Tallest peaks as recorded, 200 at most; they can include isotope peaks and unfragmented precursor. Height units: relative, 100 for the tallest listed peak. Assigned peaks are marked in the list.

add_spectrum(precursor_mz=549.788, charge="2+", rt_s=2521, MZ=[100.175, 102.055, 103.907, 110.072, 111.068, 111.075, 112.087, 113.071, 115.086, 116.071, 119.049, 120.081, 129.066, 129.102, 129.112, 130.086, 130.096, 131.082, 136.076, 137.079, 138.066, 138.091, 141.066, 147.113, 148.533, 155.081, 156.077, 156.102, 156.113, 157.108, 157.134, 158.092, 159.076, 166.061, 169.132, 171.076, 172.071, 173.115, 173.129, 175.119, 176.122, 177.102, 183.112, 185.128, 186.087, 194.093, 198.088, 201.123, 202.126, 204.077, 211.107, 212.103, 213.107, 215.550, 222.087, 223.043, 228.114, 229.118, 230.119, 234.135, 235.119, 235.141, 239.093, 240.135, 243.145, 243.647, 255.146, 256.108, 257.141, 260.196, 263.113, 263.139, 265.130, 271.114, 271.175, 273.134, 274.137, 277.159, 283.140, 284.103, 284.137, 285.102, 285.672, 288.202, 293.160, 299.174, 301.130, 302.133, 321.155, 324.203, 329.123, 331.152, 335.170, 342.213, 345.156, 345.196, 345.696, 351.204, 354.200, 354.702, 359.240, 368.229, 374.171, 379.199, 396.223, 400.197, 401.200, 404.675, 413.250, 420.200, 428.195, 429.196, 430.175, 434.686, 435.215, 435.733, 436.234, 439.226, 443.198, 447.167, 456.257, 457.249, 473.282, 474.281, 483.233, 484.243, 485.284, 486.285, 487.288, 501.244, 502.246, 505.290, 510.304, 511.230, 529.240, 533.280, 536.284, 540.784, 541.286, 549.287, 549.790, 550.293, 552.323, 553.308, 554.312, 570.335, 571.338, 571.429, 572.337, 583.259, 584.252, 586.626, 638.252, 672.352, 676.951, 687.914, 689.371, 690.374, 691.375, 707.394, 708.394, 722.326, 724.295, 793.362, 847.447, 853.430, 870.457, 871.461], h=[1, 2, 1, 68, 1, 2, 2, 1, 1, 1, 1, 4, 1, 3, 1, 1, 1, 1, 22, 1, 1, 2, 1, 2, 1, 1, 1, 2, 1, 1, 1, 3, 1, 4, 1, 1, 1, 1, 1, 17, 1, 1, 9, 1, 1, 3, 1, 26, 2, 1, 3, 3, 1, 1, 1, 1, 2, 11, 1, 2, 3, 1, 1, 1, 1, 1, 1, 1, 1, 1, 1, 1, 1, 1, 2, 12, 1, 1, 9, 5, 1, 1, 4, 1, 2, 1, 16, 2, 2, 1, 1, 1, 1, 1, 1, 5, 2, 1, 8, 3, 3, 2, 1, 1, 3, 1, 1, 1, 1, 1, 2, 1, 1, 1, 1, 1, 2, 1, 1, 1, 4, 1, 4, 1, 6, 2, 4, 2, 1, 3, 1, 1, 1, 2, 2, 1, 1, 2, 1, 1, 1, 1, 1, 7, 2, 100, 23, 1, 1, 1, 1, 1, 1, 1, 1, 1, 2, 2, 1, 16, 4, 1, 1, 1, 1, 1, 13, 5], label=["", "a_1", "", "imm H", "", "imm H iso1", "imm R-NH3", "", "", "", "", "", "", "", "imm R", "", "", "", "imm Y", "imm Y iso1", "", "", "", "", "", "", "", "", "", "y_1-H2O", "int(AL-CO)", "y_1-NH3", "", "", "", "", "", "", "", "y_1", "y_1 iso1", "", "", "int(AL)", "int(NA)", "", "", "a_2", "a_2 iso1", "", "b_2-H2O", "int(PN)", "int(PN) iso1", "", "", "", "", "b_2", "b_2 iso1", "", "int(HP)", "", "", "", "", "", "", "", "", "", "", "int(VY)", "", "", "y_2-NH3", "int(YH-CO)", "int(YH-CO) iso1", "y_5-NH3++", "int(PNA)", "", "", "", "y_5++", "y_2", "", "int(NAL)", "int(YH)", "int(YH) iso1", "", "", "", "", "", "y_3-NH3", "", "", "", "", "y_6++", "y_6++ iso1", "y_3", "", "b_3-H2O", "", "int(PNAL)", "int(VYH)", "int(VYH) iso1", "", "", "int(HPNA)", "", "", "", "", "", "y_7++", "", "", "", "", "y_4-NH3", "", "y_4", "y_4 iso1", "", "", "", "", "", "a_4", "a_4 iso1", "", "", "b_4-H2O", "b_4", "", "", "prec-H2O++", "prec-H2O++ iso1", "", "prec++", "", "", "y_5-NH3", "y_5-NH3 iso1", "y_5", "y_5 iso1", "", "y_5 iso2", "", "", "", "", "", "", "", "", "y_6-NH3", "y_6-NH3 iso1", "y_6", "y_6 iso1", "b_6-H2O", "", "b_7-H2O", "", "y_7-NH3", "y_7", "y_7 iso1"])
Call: EVYHPNALR (99%)
Mods: none
Explained intensity: 78%
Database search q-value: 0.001
Organism: Arabidopsis thaliana
Termini: one end was not made by the enzyme

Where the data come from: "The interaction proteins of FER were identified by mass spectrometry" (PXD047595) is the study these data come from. The sample under study is from Arabidopsis thaliana. The proteins had been digested by trypsin. Instrument = Q Exactive Plus; fragmentation = HCD.